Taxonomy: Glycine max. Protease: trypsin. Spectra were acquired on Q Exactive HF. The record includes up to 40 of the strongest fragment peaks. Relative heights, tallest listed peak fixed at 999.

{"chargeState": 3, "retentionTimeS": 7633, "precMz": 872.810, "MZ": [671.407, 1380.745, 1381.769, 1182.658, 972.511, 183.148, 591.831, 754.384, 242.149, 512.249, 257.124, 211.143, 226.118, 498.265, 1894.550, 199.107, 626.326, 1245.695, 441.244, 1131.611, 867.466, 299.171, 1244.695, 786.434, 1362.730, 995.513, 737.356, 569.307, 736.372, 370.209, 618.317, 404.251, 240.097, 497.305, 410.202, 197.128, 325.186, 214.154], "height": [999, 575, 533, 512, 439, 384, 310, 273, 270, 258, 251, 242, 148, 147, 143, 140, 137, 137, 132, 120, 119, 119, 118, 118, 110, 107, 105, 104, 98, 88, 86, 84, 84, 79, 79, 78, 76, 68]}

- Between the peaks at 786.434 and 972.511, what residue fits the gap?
  Difference 186.077, in line with tryptophan (W) (residue mass 186.079).

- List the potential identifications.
  GALGQAANALQQLPTPIWDPVASGLK (confidence 99%)

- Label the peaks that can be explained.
  int(LP-CO): 183.148
int(PV): 197.128
int(PT): 199.107
int(LP): 211.143
a(3): 214.154
b(3): 242.149
int(QQ): 257.124
b(4): 299.171
int(LQQ): 370.209
y(4): 404.251
b(5)-NH3: 410.202
int(ALQQ): 441.244
b(6): 498.265
int(PIWD): 512.249
b(7): 569.307
y(11)(2+): 591.831
y(7): 671.407
b(9)-H2O: 736.372
b(9)-NH3: 737.356
b(9): 754.384
y(8): 786.434
b(10): 867.466
y(9): 972.511
b(11): 995.513
y(11): 1182.658
y(13)-H2O: 1362.730
y(13): 1380.745

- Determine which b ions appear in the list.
  b3, b4, b6, b7, b9, b10 and b11.

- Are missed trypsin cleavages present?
  Missed cleavages: none.